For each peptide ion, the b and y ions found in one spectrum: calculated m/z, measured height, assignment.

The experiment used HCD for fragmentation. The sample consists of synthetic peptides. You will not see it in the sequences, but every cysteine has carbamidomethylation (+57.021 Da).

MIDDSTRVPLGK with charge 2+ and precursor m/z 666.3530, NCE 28
| 147.1128 | 11 | (y1+)
| 204.1343 | 35 | (y2+)
| 245.1318 | 48 | (b2+)
| 317.2183 | 2 | (y3+)
| 360.1588 | 7 | (b3+)
| 410.1869 | 2 | (b7++)
| 414.2711 | 40 | (y4+)
| 429.2638 | 7 | (y8++)
| 459.7211 | 5 | (b8++)
| 475.1857 | 6 | (b4+)
| 486.7773 | 11 | (y9++)
| 513.3395 | 7 | (y5+)
| 564.7896 | 2 | (b10++)
| 593.3002 | 2 | (b11++)
| 600.8328 | 23 | (y11++)
| 669.4406 | 5 | (y6+)
| 770.4883 | 7 | (y7+)
| 819.3665 | 13 | (b7+)
| 857.5203 | 17 | (y8+)
| 918.4349 | 33 | (b8+)
| 972.5472 | 14 | (y9+)
| 1087.5742 | 100 | (y10+)
| 1128.5718 | 30 | (b10+)
| 1185.5933 | 12 | (b11+)
| 1200.6583 | 7 | (y11+)

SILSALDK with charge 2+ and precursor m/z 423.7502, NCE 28
| 147.1128 | 2 | (y1+)
| 201.1234 | 31 | (b2+)
| 262.1397 | 10 | (y2+)
| 314.2074 | 2 | (b3+)
| 323.6921 | 3 | (y6++)
| 375.2238 | 6 | (y3+)
| 446.2609 | 8 | (y4+)
| 533.2930 | 29 | (y5+)
| 646.3770 | 100 | (y6+)

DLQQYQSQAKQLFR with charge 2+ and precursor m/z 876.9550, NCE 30
| 175.1190 | 3 | (y1+)
| 229.1183 | 49 | (b2+)
| 322.1874 | 9 | (y2+)
| 357.1768 | 60 | (b3+)
| 435.2714 | 4 | (y3+)
| 485.2354 | 39 | (b4+)
| 634.8409 | 11 | (y10++)
| 648.2988 | 30 | (b5+)
| 691.4250 | 30 | (y5+)
| 698.8702 | 18 | (y11++)
| 762.4621 | 46 | (y6+)
| 762.8995 | 26 | (y12++)
| 776.3574 | 4 | (b6+)
| 819.4415 | 16 | (y13++)
| 863.3893 | 4 | (b7+)
| 890.5207 | 32 | (y7+)
| 977.5527 | 100 | (y8+)
| 1062.4851 | 4 | (b9+)
| 1105.6113 | 96 | (y9+)
| 1268.6746 | 93 | (y10+)
| 1396.7332 | 45 | (y11+)
| 1524.7917 | 4 | (y12+)

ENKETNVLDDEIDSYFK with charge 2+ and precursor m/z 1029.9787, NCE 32
| 147.1128 | 26 | (y1+)
| 244.0928 | 10 | (b2+)
| 294.1812 | 60 | (y2+)
| 372.1878 | 13 | (b3+)
| 457.2445 | 23 | (y3+)
| 501.2303 | 44 | (b4+)
| 522.2538 | 2 | (b9++)
| 544.2766 | 73 | (y4+)
| 602.2780 | 14 | (b5+)
| 644.2886 | 3 | (b11++)
| 659.3035 | 45 | (y5+)
| 672.3219 | 2 | (y11++)
| 716.3210 | 9 | (b6+)
| 758.3441 | 2 | (b13++)
| 772.3876 | 24 | (y6+)
| 815.3893 | 14 | (b7+)
| 901.4302 | 26 | (y7+)
| 908.4360 | 25 | (y15++)
| 928.4734 | 7 | (b8+)
| 965.4575 | 7 | (y16++)
| 1016.4571 | 41 | (y8+)
| 1043.5004 | 7 | (b9+)
| 1131.4840 | 54 | (y9+)
| 1158.5273 | 6 | (b10+)
| 1244.5681 | 100 | (y10+)
| 1287.5699 | 4 | (b11+)
| 1343.6366 | 30 | (y11+)
| 1400.6539 | 2 | (b12+)
| 1457.6794 | 27 | (y12+)
| 1515.6809 | 5 | (b13+)
| 1558.7272 | 45 | (y13+)
| 1687.7698 | 22 | (y14+)

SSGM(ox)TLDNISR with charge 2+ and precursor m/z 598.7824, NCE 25
| 175.0713 | 18 | (b2+)
| 175.1190 | 12 | (y1+)
| 232.0928 | 15 | (b3+)
| 262.1510 | 46 | (y2+)
| 375.2350 | 13 | (y3+)
| 379.1282 | 41 | (b4+)
| 409.7220 | 2 | (y7++)
| 480.1759 | 12 | (b5+)
| 483.2397 | 25 | (y8++)
| 489.2780 | 29 | (y4+)
| 511.7504 | 40 | (y9++)
| 555.2664 | 17 | (y10++)
| 593.2599 | 11 | (b6+)
| 604.3049 | 100 | (y5+)
| 708.2869 | 5 | (b7+)
| 717.3890 | 60 | (y6+)
| 818.4366 | 91 | (y7+)
| 822.3298 | 2 | (b8+)
| 935.4139 | 7 | (b9+)
| 965.4720 | 7 | (y8+)
| 1022.4935 | 19 | (y9+)

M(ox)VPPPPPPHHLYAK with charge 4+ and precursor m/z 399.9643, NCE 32
| 147.1128 | 45 | (y1+)
| 218.1499 | 27 | (y2+)
| 247.1111 | 28 | (b2+)
| 344.1638 | 50 | (b3+)
| 381.2133 | 21 | (y3+)
| 384.7112 | 34 | (y6++)
| 433.2376 | 45 | (y7++)
| 441.2166 | 68 | (b4+)
| 481.7640 | 100 | (y8++)
| 494.2973 | 11 | (y4+)
| 530.2903 | 32 | (y9++)
| 538.2694 | 15 | (b5+)
| 578.8167 | 5 | (y10++)
| 631.3562 | 28 | (y5+)
| 768.4152 | 16 | (y6+)
| 865.4679 | 32 | (y7+)
| 962.5207 | 17 | (y8+)

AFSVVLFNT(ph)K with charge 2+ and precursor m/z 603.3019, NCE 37
| 147.1128 | 52 | (y1+)
| 219.1128 | 100 | (b2+)
| 306.1448 | 47 | (b3+)
| 328.1268 | 10 | (y2+)
| 442.1697 | 19 | (y3+)
| 589.2382 | 58 | (y4+)
| 702.3222 | 71 | (y5+)
| 801.3906 | 60 | (y6+)
| 900.4590 | 21 | (y7+)
| 987.4911 | 36 | (y8+)

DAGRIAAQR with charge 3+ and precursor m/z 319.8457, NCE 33
| 175.1190 | 73 | (y1+)
| 187.0713 | 5 | (b2+)
| 200.6006 | 3 | (b4++)
| 303.1775 | 15 | (y2+)
| 357.7221 | 5 | (y6++)
| 374.2146 | 44 | (y3+)
| 386.2328 | 94 | (y7++)
| 400.1939 | 10 | (b4+)
| 421.7514 | 100 | (y8++)
| 445.2518 | 61 | (y4+)
| 558.3358 | 41 | (y5+)

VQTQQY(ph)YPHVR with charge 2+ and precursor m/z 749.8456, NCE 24
| 175.1190 | 19 | (y1+)
| 228.1343 | 43 | (b2+)
| 274.1874 | 3 | (y2+)
| 329.1819 | 17 | (b3+)
| 457.2405 | 3 | (b4+)
| 508.2990 | 54 | (y4+)
| 585.2991 | 6 | (b5+)
| 585.7582 | 4 | (y8++)
| 636.2820 | 100 | (y9++)
| 671.3624 | 31 | (y5+)
| 700.3113 | 12 | (y10++)
| 828.3287 | 12 | (b6+)
| 914.3920 | 49 | (y6+)
| 991.3921 | 14 | (b7+)
| 1042.4506 | 35 | (y7+)
| 1170.5092 | 8 | (y8+)
| 1271.5569 | 62 | (y9+)
| 1324.5721 | 7 | (b10+)

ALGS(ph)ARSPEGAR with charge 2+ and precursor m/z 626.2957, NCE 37
| 175.1190 | 52 | (y1+)
| 185.1284 | 18 | (b2+)
| 242.1499 | 6 | (b3+)
| 246.1561 | 6 | (y2+)
| 303.1775 | 44 | (y3+)
| 505.7244 | 2 | (y9++)
| 529.2729 | 100 | (y5+)
| 534.2351 | 5 | (y10++)
| 590.7772 | 3 | (y11++)
| 616.3049 | 5 | (y6+)
| 723.3185 | 8 | (b7+)
| 949.4139 | 6 | (b9+)
| 1006.4354 | 2 | (b10+)
| 1067.4630 | 2 | (y10+)
| 1077.4724 | 3 | (b11+)

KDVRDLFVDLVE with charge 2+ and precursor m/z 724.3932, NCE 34
| 148.0604 | 13 | (y1+)
| 244.1292 | 3 | (b2+)
| 247.1288 | 23 | (y2+)
| 360.2129 | 1 | (y3+)
| 364.2085 | 2 | (b6++)
| 437.7427 | 9 | (b7++)
| 487.2769 | 11 | (b8++)
| 499.2987 | 2 | (b4+)
| 544.7904 | 100 | (b9++)
| 601.3324 | 32 | (b10++)
| 614.3256 | 4 | (b5+)
| 650.8666 | 4 | (b11++)
| 727.4097 | 5 | (b6+)
| 874.4781 | 7 | (b7+)
| 973.5466 | 7 | (b8+)
| 1088.5735 | 37 | (b9+)
| 1201.6576 | 15 | (b10+)
| 1204.6572 | 1 | (y10+)

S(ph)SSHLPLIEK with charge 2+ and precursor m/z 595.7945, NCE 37
| 147.1128 | 79 | (y1+)
| 255.0377 | 2 | (b2+)
| 276.1554 | 56 | (y2+)
| 345.1364 | 3 | (b6++)
| 389.2395 | 35 | (y3+)
| 425.2633 | 23 | (y7++)
| 458.2204 | 4 | (b8++)
| 468.7793 | 3 | (y8++)
| 479.1286 | 17 | (b4+)
| 502.3235 | 9 | (y4+)
| 592.2126 | 18 | (b5+)
| 599.3763 | 100 | (y5+)
| 689.2654 | 4 | (b6+)
| 712.4603 | 30 | (y6+)
| 802.3495 | 16 | (b7+)
| 849.5193 | 8 | (y7+)
| 936.5513 | 2 | (y8+)